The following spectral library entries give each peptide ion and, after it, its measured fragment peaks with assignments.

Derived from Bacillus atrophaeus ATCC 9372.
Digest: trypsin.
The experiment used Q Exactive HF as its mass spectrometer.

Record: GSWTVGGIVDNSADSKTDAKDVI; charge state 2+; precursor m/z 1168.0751
164.3147|127
169.9028|125
200.1389|126 [int(AK)]
222.7287|119
295.1212|177
297.1213|156
313.1291|240 [b3-H2O]
338.1742|133
414.1747|588 [b4-H2O]
414.4813|117
432.1888|398 [b4]
467.2461|140
474.2899|217 [y4]
495.2314|351
513.2440|591 [b5-H2O]
531.2552|218 [b5]
545.3315|253 [y5]
570.2659|183 [b6-H2O]
627.2848|260 [b7-H2O]
660.3629|161 [y6]
722.3659|186
740.3666|402 [b8-H2O]
758.3873|307 [b8]
761.4035|201 [y7]
839.4421|225 [b9-H2O]
845.4297|256
889.4957|191 [y8]
976.5206|554 [y9]
1003.4850|147
1052.9752|285 [b21++]
1103.0217|393
1133.4983|198
1159.0502|165 [precursor-H2O++]
1162.5892|191 [y11]
1232.5765|264 [y12-NH3]
1248.5197|160
1249.6038|244 [y12]
1348.5873|230
1355.6704|135
1363.6749|554 [y13]
1364.6434|362
1446.6489|266 [b15]
1460.6698|207 [y14-H2O]
1478.7090|559 [y14]
1479.6910|449
1556.7500|199 [b16-H2O]
1559.7401|154 [y15-H2O]
1577.7683|923 [y15]
1578.7496|550
1673.7844|214
1674.7773|263
1747.8467|332 [y17]
1748.8756|194
1790.8075|304 [b18]
1804.9180|1000 [y18]
1805.8744|970
Reliability: 99%

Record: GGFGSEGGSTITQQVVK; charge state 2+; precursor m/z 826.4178
120.0808|706 [imm. F]
129.1021|125 [y1-H2O]
130.0860|89 [y1-NH3]
145.0600|56 [int(GS)]
147.1122|191 [y1]
148.3633|38
152.3920|45
155.9073|45
205.0972|97 [int(GF)]
215.1368|52 [int(TI)]
246.1808|151 [y2]
256.0912|86
261.1549|122
262.1179|91 [b3]
274.1178|48
291.1446|84 [a4]
299.3590|48
313.1153|53
319.1389|139 [b4]
345.2483|115 [y3]
360.1654|73
388.1585|91 [b5-H2O]
409.2574|87
457.2403|94 [int(TQQV)]
473.3064|164 [y4]
474.7738|123
475.2854|79
490.2010|56
499.1877|77
507.2143|65
517.2040|175 [b6-H2O]
524.3056|92
574.2245|92 [b7-H2O]
588.8310|100
601.3645|158 [y5]
602.3584|73
630.3499|162
630.8463|178
631.2454|63 [b8-H2O]
639.3598|87
680.4399|75
702.4161|509 [y6]
815.4980|149 [y7]
817.4718|70
817.9511|71
914.3951|52
916.5400|293 [y8]
932.3975|68 [b11-H2O]
971.5018|94
1003.5732|220 [y9]
1047.6179|62
1060.6042|321 [y10]
1099.6127|86 [y11-H2O]
1117.6211|1000 [y11]
1119.5911|66
1176.6433|91
1246.6681|231 [y12]
1333.6830|138 [y13]
1334.7040|66
1390.7151|193 [y14]
1391.7598|105
Reliability: 99%

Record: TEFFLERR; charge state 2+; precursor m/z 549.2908
77.3523|109
84.0448|124 [imm. E-H2O]
84.0813|552
86.0969|1000 [imm. L/I]
101.1076|100
102.0549|109 [imm. E]
110.0713|259
112.0868|146 [imm. R-NH3]
115.0864|268
120.0810|582 [imm. F]
129.1021|814
136.0751|277
140.8626|90
141.0641|91
143.0808|146
147.1126|232
148.1556|84
165.0660|79
175.1186|770 [y1]
186.0875|170
186.1239|139
201.1233|122
203.1019|323 [a2]
231.0967|584 [b2]
276.1659|239
315.1283|140
331.2188|283 [y2]
346.2088|100
378.1635|201 [b3]
398.1357|175
434.2462|681 [y6++]
457.7693|327
460.1771|99
466.1841|132
482.2039|124
498.7622|154 [y7++]
507.2057|144
507.7106|191
525.2325|143 [b4]
527.2745|301
556.3187|252 [y4-NH3]
599.3784|108
668.3457|144
670.4188|136
703.3816|178 [y5-NH3]
817.4728|105
850.4495|207 [y6-NH3]
884.3525|100
914.5289|246
Reliability: 99%

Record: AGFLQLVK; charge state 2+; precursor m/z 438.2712
62.4922|17
62.4959|21
72.0813|35 [imm. V]
84.0814|53 [imm. K-NH3]
86.0969|132 [imm. L/I]
101.0710|175 [a2]
120.0807|1000 [imm. F]
129.0657|157 [b2]
129.1025|75 [y1-H2O]
130.0861|119 [y1-NH3]
147.1124|234 [y1]
149.9945|12
176.1266|14
177.1019|120 [int(GF-CO)]
185.1632|18 [int(LV-CO)]
205.0973|40 [int(GF)]
213.1579|26 [int(LV)]
214.1538|13 [int(LQ-CO)]
231.1119|23
233.1642|163 [int(FL-CO)]
242.1494|182 [int(LQ)]
246.1804|121 [y2]
261.1592|35 [int(FL)]
276.1335|99 [b3]
278.1859|15
296.1953|17
318.1813|17 [int(GFL)]
341.2174|35 [int(QLV)]
355.2332|96 [int(LQL)]
359.2640|122 [y3]
361.2241|15 [a4]
374.2416|34 [y6++]
384.1898|13
389.2190|86 [b4]
426.6093|12
429.2120|13
446.2407|16 [int(GFLQ)]
454.2983|20 [int(LQLV)]
469.3141|59 [y4-H2O]
470.2971|117 [y4-NH3]
487.3227|195 [y4]
500.2620|12
502.3046|30 [int(FLQL)]
531.3255|17
542.2978|13
559.3221|25
600.4063|317 [y5]
747.4736|33 [y6]
796.6950|12
804.4934|42 [y7]
Reliability: 99%